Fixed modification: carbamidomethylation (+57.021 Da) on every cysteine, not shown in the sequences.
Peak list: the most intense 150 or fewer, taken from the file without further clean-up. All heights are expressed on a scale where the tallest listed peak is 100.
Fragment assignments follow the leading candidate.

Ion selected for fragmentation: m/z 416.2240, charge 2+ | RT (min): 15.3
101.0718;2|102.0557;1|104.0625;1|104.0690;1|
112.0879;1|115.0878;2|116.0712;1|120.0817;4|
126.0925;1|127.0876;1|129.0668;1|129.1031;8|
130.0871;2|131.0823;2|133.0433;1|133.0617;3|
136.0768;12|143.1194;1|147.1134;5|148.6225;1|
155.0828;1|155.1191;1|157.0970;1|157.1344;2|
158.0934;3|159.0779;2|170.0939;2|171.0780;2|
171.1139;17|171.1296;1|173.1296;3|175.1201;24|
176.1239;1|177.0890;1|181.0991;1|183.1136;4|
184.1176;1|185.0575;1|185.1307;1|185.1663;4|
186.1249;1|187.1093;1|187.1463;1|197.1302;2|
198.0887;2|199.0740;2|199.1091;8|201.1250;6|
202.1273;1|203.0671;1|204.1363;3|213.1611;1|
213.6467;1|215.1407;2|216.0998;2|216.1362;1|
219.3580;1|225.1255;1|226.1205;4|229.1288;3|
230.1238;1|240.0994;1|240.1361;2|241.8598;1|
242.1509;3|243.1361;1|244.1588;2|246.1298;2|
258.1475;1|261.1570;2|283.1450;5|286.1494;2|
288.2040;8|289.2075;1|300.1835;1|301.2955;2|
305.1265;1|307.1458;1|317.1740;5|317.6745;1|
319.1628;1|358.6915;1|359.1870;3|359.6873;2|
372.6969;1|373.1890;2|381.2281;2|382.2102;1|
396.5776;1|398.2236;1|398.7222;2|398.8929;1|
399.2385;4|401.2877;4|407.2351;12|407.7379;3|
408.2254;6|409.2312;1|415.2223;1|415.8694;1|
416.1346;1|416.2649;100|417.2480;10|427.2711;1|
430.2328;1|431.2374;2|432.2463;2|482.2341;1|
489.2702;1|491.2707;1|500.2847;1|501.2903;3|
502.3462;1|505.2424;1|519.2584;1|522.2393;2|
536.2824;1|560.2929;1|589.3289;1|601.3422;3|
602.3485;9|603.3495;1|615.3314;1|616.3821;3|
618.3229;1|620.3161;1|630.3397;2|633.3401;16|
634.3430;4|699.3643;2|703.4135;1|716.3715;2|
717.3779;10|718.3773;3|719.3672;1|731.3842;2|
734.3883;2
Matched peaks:
- y1+ +K, 147.1134
- y2+ +G, 204.1363
- y3+ +G, 261.1570
- y4+ +F, 408.2254
- y5+ +Q, 536.2824
- y6+ +P, 633.3401
- y6++, 317.1740
- y7+ +T, 734.3883
- b2+ +PT, 199.1091
- y1-H2O+, 129.1031
- y1-NH3+, 130.0871
- y2-H2O+, 186.1249
- y2-NH3+, 187.1093
- y5-NH3+, 519.2584
- y7-H2O+, 716.3715
- y7-H2O++, 358.6915
- y7-NH3++, 359.1870
- b2-H2O+, 181.0991
- a2+, 171.1139
- int PQF, 373.1890
- Q immonium, 101.0718
- F immonium, 120.0817
- y6++ M+1, 317.6745
- y7-NH3++ M+1, 359.6873
- y4+ M+1, 409.2312
- y6+ M+1, 634.3430
Likeliest peptide: PTPQFGGK
Estimated confidence: 99%
Next best: none in contention
Molecular formula: C38H58N10O11
Mass error: +5.8 ppm
Explained intensity: 22%
Backbone bonds with an ion: 7 of 7
Organism: Homo sapiens
Neutral mass: 830.433 Da
Peptide ends: one end was not made by the enzyme
Residues whose order the peaks leave open: none

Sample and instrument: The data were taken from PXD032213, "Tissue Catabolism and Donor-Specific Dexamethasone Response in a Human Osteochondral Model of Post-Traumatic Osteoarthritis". Sample: Homo sapiens. Sample details: material: explant culture medium; clinical group: normal (Collins grade 0-1); treatment: mechanical injury + TNF-alpha/IL-6/sIL-6R; dose: 60% strain impact; 25 ng/mL TNF-alpha + 50 ng/mL IL-6 + 250 ng/mL sIL-6R; time: pooled medium days 3-21; medium: low-glucose phenol red-free DMEM. Protein digestion was performed with trypsin. The mass spectrometer used was Q Exactive HF-X, with HCD as the fragmentation method.